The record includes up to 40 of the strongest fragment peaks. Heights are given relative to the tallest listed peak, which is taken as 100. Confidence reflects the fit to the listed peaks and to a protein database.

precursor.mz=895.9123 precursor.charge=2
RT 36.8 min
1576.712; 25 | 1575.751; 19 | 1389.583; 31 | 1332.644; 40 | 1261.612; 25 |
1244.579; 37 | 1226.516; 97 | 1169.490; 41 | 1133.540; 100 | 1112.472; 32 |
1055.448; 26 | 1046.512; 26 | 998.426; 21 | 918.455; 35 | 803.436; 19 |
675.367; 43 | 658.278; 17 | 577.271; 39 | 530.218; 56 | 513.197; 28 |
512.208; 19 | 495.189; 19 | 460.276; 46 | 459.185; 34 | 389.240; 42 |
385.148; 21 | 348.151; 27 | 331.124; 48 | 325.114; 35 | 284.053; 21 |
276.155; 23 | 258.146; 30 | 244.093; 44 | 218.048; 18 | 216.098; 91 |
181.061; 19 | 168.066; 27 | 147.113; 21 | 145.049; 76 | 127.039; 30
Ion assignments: y1 +K 147.113, y2 +E 276.155, y3 +L 389.240, y4 +A 460.276, y6 +SQ 675.367, y7 +Q 803.436, y8 +D 918.455, y9 +Q 1046.512, y10 +S 1133.540, y11 +Q 1261.612, y12 +A 1332.644, b2 +SQ 216.098, b3 +D 331.124, b4 +Q 459.185, b5 +A 530.218, b6 +Q 658.278, y2-H2O 258.146, y11-NH3 1244.579, b5-H2O 512.208, b5-NH3 513.197, QD internal 244.093
First choice: SQDQAQSQDQSQALEK, probability 99%
PTMs: none | Elemental formula: C70H115N23O32 | Theoretical neutral mass: 1789.8078 Da | Error: +1.2 ppm | Explained intensity: 57% | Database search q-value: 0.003 | From protein: GH11711p (CG17093, Q9VKT1) | Location: 318-333 | Residues the ladder does not order: S1-Q2, S11-Q12

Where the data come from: The sample was taken from Drosophila melanogaster. The sample: material: whole adult flies; extract: anti-GFP immunoprecipitate. Digestion of the proteins employed trypsin. The mass spectrometer was Q Exactive.